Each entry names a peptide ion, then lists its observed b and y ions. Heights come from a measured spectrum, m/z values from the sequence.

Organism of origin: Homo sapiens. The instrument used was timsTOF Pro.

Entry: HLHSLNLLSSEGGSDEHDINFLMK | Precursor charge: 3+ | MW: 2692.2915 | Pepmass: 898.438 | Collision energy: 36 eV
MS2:
	251.150 <64> [b2]
	408.230 <66> [b7^2]
	464.772 <90> [b8^2]
	475.241 <100> [b4]
	509.263 <100> [y8^2]
	588.325 <50> [b5]
	652.349 <37> [y5]
	674.814 <60> [y11^2]
	702.368 <70> [b6]
	716.863 <76> [b14^2]
	731.835 <88> [y13^2]
	815.452 <37> [b7]
	839.872 <57> [y15^2]
	928.536 <10> [b8]
	1015.568 <75> [b9]
	1146.561 <19> [y9]
	1222.082 <51> [y22^2]
	1288.664 <16> [b12]
	1405.642 <60> [y12]
$$$$

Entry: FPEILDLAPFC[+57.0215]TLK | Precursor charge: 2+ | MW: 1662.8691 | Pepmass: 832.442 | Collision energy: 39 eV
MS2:
	245.128 <100> [b2]
	374.171 <53> [b3]
	487.255 <46> [b4]
	600.339 <34> [b5]
	715.366 <60> [b6]
	765.396 <64> [y6]
	836.433 <47> [y7]
	899.487 <44> [b8]
	949.518 <61> [y8]
	1064.545 <46> [y9]
	1290.713 <27> [y11]
	1419.755 <34> [y12]
$$$$

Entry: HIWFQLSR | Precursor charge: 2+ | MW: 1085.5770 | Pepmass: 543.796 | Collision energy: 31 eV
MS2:
	251.150 <35> [b2]
	437.230 <32> [b3]
	503.294 <31> [y4]
	650.362 <52> [y5]
	825.441 <22> [b6]
	836.441 <100> [y6]
	949.525 <23> [y7]
$$$$

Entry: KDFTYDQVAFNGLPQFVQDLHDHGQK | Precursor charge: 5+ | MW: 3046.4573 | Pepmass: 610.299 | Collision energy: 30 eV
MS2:
	332.193 <80> [y3]
	469.252 <81> [y4]
	475.228 <41> [y8^2]
	492.245 <71> [b4]
	584.279 <57> [y5]
	588.791 <68> [y10^2]
	655.309 <48> [b5]
	662.326 <66> [y11^2]
	693.820 <39> [b12^2]
	721.338 <91> [y6]
	726.355 <71> [y12^2]
	770.336 <82> [b6]
	774.881 <100> [y13^2]
	834.422 <77> [y7]
	859.934 <98> [y15^2]
	898.394 <78> [b7]
	949.449 <90> [y8]
	990.490 <81> [y17^2]
	1068.500 <64> [b9]
	1077.507 <16> [y9]
	1139.572 <40> [y20^2]
	1176.576 <21> [y10]
	1215.568 <70> [b10]
	1548.755 <31> [y13]
$$$$

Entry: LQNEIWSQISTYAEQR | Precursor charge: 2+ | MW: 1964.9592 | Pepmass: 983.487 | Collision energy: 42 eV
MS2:
	432.220 <49> [y3]
	485.235 <100> [b4]
	503.257 <50> [y4]
	598.320 <71> [b5]
	767.368 <62> [y6]
	854.400 <86> [y7]
	999.489 <77> [b8]
	1182.575 <50> [y10]
	1368.654 <45> [y11]
$$$$

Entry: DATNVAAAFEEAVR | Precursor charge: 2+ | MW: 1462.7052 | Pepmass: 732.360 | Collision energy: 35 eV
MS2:
	288.119 <85> [b3]
	402.162 <86> [b4]
	501.230 <70> [b5]
	572.267 <31> [b6]
	603.310 <54> [y5]
	643.305 <46> [b7]
	714.342 <71> [b8]
	750.378 <100> [y6]
	821.415 <67> [y7]
	892.452 <68> [y8]
	963.489 <87> [y9]
	990.453 <81> [b10]
	1062.558 <49> [y10]
	1176.601 <89> [y11]
$$$$

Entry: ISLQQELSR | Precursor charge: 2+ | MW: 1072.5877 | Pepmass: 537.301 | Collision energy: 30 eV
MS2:
	262.151 <28> [y2]
	375.235 <20> [y3]
	504.278 <33> [y4]
	632.336 <37> [y5]
	699.367 <23> [b6]
	760.395 <43> [y6]
	873.479 <32> [y7]
	960.511 <100> [y8]
$$$$

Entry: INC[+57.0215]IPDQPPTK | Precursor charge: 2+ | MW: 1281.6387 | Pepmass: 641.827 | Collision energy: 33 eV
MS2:
	228.134 <16> [b2]
	388.165 <42> [b3]
	442.266 <31> [y4]
	501.249 <19> [b4]
	570.325 <33> [y5]
	685.352 <14> [y6]
	782.404 <100> [y7]
	841.387 <10> [b7]
	895.488 <16> [y8]
	1055.519 <14> [y9]
	1169.562 <9> [y10]
$$$$

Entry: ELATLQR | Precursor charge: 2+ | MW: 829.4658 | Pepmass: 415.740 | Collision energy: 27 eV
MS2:
	303.178 <13> [y2]
	314.171 <7> [b3]
	416.262 <20> [y3]
	517.309 <31> [y4]
	528.303 <5> [b5]
	588.346 <100> [y5]
	701.430 <9> [y6]
$$$$

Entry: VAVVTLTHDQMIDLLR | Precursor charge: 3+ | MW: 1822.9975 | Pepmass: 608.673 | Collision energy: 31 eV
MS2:
	401.287 <98> [y3]
	570.795 <71> [y9^2]
	677.861 <100> [y11^2]
	728.385 <71> [y12^2]
	760.439 <40> [y6]
	777.919 <89> [y13^2]
	827.453 <82> [y14^2]
	862.972 <89> [y15^2]
	888.497 <71> [y7]
	1003.524 <75> [y8]
	1241.631 <52> [y10]
$$$$